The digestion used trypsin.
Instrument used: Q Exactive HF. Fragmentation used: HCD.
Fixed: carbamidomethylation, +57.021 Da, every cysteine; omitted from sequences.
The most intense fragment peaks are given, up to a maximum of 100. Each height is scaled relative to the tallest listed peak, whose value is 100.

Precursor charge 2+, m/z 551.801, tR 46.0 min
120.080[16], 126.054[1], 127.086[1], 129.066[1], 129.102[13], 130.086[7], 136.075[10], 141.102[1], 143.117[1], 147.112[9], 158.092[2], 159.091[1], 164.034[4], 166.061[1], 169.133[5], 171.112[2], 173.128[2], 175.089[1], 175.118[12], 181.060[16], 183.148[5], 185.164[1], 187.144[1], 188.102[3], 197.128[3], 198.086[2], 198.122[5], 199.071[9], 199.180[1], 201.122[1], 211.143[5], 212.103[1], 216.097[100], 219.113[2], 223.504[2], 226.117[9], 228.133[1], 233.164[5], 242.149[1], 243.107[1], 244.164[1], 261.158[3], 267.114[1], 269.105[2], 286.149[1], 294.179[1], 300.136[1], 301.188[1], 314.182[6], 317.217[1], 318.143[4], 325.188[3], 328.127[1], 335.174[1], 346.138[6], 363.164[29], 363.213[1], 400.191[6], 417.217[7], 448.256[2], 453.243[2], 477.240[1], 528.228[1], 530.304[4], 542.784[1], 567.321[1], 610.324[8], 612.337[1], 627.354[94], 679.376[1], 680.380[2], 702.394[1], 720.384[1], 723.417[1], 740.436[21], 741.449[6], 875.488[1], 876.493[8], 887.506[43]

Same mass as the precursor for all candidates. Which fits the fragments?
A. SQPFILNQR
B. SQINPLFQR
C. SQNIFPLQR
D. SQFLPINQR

Choice D, SQFLPINQR. b and y ions that find a matching peak: 5 for A, 3 for B, 3 for C and 9 for D.

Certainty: 0.99
Assigned peaks:
mz,ion
216.10,b2
627.35,y5
887.51,y7
363.16,b3
740.44,y6
120.08,imm. F
175.12,y1
199.07,b2-NH3
610.32,y5-NH3
417.22,y3
346.14,b3-NH3
400.19,y3-NH3
314.18,y5^2+
183.15,internal LP-CO
233.16,internal FL-CO
211.14,internal LP
530.30,y4
261.16,internal FL
325.19,internal PIN
188.10,a2
453.24,internal PINQ
198.09,b2-H2O
158.09,y1-NH3
723.42,y6-NH3
243.11,internal NQ
286.15,y2-NH3
228.13,internal IN
335.17,a3